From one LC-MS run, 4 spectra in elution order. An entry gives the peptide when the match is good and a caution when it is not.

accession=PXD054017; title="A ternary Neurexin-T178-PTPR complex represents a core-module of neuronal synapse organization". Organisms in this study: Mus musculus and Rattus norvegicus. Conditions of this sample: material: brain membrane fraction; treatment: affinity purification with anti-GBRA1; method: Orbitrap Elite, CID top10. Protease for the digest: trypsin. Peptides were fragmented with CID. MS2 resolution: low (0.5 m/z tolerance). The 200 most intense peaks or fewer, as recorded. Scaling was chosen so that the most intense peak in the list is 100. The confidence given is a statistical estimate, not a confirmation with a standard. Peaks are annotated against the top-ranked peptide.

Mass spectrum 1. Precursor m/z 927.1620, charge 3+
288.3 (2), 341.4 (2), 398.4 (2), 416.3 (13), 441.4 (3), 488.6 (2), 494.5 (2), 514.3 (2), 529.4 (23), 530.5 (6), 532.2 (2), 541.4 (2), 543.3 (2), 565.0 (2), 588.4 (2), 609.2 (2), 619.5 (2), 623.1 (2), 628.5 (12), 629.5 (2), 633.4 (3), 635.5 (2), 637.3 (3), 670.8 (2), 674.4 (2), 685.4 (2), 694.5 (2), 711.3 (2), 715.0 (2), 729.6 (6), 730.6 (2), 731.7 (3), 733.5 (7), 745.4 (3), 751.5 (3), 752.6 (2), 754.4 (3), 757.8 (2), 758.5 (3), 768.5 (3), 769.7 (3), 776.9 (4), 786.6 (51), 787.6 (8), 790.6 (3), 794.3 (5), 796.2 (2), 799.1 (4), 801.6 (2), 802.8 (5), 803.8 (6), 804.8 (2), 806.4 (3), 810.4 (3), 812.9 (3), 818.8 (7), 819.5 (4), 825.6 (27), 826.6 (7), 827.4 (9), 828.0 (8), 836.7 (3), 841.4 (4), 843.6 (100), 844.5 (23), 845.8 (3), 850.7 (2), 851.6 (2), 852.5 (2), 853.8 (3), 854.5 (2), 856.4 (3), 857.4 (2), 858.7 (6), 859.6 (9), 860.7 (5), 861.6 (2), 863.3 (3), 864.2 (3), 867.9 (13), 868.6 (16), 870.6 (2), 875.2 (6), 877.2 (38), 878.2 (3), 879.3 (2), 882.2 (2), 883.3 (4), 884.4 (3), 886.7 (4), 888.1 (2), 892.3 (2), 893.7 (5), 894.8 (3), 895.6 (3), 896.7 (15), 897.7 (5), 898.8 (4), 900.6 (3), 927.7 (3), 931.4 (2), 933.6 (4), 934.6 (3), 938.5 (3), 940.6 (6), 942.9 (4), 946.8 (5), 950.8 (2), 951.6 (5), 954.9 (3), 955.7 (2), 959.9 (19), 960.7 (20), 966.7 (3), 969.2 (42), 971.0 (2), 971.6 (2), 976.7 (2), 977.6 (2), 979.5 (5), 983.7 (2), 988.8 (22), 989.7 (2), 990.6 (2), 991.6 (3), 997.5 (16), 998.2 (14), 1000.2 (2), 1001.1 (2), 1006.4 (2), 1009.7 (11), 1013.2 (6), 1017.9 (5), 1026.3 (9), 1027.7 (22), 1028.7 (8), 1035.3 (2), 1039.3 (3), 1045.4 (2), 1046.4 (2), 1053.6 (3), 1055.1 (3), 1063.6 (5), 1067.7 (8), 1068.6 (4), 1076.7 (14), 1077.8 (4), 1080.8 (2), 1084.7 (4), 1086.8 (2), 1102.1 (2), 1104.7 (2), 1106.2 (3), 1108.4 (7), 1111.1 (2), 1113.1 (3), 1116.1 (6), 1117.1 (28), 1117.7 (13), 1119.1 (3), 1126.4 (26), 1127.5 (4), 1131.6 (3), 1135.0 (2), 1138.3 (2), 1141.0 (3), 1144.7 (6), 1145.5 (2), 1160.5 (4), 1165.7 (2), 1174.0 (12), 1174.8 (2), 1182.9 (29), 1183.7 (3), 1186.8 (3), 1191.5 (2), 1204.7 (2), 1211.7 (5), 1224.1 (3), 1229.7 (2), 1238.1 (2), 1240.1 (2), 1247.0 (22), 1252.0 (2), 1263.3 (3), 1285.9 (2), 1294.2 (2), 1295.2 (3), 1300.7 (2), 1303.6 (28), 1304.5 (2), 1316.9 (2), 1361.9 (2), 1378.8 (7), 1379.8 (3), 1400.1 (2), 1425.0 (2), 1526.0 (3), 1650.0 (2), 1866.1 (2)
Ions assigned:
* 416.3 = y3
* 529.4 = y4
* 530.5 = y4 13C
* 628.5 = y5
* 629.5 = y5 13C
* 637.3 = b6
* 729.6 = y6
* 730.6 = y6 13C
* 768.5 = y7-H2O
* 786.6 = y7
* 787.6 = y7 13C
* 825.6 = y8-H2O
* 827.4 = b15++
* 843.6 = y8
* 844.5 = y8 13C
* 877.2 = b16++
* 896.7 = y9-H2O
* 897.7 = y9-H2O 13C
* 959.9 = b18-H2O++
* 969.2 = b18++
* 988.8 = b19-H2O++
* 997.5 = b19++
* 1009.7 = y10-H2O
* 1026.3 = b20++
* 1027.7 = y10
* 1028.7 = y10 13C
* 1076.7 = b21++
* 1117.1 = b22-H2O++
* 1126.4 = b22++
* 1174.0 = b23-H2O++ or b23-NH3++
* 1182.9 = b23++
* 1247.0 = b24++
* 1303.6 = b25++
Match: DSLSFSNTNNKGLFQVLAGGTVLQLR (high, 99%)
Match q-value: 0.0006
Protein match: Complement C1q subcomponent subunit A (C1qa, P98086)

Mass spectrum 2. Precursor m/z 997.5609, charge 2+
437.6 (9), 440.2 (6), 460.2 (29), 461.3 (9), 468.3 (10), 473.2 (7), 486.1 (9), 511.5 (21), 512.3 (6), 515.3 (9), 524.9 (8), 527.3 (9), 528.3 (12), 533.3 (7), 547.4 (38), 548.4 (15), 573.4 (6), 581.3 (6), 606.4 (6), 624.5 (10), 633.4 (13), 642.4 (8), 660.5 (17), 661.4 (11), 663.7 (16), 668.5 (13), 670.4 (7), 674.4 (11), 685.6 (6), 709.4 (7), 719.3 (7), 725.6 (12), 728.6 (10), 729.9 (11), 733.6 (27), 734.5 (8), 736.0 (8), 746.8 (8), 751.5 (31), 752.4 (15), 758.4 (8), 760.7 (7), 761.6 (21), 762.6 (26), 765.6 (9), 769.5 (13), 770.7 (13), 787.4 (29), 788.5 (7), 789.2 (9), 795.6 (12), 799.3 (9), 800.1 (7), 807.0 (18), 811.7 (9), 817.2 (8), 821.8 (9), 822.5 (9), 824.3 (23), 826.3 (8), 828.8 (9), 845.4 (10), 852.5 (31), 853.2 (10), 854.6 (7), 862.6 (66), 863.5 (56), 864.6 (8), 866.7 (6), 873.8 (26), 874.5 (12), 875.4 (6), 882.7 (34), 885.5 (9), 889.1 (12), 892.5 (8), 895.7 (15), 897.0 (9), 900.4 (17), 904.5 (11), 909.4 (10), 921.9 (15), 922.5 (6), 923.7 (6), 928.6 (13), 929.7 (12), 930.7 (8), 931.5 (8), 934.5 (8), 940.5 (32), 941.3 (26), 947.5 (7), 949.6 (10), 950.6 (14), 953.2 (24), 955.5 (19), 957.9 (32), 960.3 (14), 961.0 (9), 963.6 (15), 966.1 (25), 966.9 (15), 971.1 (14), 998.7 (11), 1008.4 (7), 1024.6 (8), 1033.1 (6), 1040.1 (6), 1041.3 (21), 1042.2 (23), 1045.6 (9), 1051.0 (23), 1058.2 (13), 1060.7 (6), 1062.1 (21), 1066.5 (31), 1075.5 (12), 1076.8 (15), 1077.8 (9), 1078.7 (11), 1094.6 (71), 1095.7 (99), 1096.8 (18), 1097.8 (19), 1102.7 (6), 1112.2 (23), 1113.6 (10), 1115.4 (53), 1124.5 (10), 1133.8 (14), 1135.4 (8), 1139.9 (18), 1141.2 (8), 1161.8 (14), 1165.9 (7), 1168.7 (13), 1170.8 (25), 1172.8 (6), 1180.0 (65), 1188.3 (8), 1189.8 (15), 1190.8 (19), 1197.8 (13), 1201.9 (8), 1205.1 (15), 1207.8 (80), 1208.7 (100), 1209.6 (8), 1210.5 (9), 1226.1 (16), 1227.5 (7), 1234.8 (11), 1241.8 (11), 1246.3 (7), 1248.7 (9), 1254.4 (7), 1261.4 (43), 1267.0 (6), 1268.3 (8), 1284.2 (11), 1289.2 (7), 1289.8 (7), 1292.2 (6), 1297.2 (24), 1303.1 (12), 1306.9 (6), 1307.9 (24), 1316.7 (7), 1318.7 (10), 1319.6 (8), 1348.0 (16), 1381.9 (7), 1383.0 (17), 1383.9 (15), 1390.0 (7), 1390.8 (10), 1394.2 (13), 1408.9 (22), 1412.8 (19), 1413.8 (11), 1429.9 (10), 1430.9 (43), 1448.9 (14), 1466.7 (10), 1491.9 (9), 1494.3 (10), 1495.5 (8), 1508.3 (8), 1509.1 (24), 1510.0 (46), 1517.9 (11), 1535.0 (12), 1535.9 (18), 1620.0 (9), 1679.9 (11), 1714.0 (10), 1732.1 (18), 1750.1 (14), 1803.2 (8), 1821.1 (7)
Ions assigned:
* 460.2 = y4
* 461.3 = y4 13C
* 468.3 = b5-H2O
* 486.1 = b5
* 547.4 = y5
* 548.4 = y5 13C
* 642.4 = y6-H2O
* 660.5 = y6
* 670.4 = b7-H2O
* 761.6 = y7
* 769.5 = b8-H2O
* 787.4 = b8
* 788.5 = b8 13C
* 862.6 = y8
* 900.4 = b9
* 1094.6 = y10
* 1207.8 = y11
* 1289.8 = y12-NH3
* 1316.7 = b13-H2O
* 1429.9 = b14-H2O
* 1535.0 = b15
Match: TTLGITTVLTMTTLSTIAR (fairly high, 90%)
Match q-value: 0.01

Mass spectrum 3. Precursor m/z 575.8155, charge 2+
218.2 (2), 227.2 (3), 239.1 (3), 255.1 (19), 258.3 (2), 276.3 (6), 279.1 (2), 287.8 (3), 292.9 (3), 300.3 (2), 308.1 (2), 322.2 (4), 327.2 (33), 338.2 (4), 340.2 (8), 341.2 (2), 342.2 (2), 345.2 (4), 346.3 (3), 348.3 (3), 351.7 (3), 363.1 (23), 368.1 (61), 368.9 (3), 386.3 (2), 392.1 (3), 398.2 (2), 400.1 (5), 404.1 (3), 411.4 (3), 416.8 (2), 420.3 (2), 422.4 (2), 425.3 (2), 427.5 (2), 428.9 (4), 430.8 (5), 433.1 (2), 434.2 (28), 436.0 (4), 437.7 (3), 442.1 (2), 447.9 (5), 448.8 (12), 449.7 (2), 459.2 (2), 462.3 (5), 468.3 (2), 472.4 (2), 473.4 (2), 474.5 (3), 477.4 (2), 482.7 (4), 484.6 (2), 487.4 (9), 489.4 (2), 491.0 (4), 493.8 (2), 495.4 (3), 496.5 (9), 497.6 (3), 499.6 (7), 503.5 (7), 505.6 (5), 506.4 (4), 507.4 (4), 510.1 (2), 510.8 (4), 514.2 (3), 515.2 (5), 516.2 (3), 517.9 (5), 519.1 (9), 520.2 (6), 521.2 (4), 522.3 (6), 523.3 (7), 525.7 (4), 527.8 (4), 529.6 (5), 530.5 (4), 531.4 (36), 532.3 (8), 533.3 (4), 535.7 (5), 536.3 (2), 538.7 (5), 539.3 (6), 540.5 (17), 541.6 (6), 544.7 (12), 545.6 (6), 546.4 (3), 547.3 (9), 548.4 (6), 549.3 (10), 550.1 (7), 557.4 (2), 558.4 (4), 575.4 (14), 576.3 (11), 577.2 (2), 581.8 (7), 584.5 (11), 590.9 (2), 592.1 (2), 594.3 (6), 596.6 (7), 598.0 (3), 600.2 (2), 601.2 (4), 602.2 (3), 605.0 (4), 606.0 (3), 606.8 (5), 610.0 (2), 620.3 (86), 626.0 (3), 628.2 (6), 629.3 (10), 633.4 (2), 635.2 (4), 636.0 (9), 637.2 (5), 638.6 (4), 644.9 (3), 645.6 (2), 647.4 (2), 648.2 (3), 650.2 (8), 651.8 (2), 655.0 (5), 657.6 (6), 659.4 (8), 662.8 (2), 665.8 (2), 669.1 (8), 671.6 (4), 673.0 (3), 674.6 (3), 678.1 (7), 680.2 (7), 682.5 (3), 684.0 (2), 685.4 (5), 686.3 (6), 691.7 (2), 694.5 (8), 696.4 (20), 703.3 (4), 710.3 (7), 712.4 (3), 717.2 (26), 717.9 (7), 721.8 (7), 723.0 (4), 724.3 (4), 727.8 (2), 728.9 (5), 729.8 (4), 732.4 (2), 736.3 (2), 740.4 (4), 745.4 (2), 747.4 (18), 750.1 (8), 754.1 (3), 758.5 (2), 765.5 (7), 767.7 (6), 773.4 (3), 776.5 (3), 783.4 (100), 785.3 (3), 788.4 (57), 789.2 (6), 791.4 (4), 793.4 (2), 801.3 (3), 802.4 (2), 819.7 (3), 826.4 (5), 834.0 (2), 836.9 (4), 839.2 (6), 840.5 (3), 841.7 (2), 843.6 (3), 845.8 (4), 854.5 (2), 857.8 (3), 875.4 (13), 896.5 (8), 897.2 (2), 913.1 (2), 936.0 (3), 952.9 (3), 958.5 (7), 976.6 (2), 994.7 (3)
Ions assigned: none
Match: unassigned

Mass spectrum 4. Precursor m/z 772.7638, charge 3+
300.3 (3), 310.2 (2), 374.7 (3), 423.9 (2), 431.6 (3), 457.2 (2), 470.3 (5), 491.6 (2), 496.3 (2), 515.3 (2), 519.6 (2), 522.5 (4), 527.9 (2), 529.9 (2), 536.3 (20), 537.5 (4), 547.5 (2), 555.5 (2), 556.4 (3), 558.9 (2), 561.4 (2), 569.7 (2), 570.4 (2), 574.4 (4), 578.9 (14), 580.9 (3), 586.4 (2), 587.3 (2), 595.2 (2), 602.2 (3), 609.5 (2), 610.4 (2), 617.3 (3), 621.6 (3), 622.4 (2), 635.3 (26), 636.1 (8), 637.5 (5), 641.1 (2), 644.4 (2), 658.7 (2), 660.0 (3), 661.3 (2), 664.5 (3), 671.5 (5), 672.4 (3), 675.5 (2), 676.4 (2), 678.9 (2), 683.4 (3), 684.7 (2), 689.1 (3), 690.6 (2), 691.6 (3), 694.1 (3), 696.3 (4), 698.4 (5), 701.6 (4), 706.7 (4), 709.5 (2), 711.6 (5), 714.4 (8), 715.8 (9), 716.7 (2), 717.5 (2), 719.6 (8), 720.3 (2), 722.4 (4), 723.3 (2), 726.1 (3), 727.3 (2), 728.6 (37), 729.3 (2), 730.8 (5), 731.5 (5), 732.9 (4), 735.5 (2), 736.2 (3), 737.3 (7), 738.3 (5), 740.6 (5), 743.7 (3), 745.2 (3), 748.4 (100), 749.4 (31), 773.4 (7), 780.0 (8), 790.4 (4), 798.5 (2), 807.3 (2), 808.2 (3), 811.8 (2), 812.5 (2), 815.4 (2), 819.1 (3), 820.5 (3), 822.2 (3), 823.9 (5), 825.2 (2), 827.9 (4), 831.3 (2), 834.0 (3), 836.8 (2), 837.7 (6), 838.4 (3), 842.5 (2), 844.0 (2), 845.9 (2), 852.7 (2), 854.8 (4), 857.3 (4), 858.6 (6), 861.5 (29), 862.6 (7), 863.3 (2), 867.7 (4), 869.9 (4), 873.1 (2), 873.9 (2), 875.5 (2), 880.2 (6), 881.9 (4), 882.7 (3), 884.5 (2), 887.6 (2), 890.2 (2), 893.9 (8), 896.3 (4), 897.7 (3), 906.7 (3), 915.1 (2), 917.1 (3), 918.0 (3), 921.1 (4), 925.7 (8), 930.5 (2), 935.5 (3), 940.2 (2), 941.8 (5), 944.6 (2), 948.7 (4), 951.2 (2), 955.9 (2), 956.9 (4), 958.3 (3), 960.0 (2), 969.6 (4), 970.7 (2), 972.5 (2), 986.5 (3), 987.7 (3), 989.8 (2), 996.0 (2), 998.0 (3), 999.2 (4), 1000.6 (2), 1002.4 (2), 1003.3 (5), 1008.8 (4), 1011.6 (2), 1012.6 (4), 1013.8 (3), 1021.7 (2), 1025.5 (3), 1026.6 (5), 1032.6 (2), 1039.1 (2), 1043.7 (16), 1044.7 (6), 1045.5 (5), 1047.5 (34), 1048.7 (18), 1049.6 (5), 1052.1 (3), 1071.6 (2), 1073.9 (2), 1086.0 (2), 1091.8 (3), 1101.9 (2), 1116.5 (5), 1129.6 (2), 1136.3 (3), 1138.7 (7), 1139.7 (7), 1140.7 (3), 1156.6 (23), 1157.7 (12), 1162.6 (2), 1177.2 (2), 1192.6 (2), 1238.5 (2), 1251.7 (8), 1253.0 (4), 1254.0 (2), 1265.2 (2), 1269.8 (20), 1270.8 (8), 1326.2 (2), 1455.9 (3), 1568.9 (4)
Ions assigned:
* 536.3 = y4
* 537.5 = y4 13C
* 578.9 = b11++
* 635.3 = b12++
* 715.8 = y12++
* 719.6 = b13-H2O++
* 728.6 = b13++
* 748.4 = y6
* 749.4 = y6 13C
* 861.5 = y7
* 862.6 = y7 13C
* 986.5 = b9
* 1043.7 = b10
* 1044.7 = b10 13C
* 1047.5 = y8
* 1048.7 = y8 13C
* 1156.6 = b11
* 1157.7 = b11 13C
* 1269.8 = b12
* 1270.8 = b12 13C
* 1455.9 = b13
* 1568.9 = b14
Match: ILTLNSNMVGLIWIPDTIFR (high, 99%)
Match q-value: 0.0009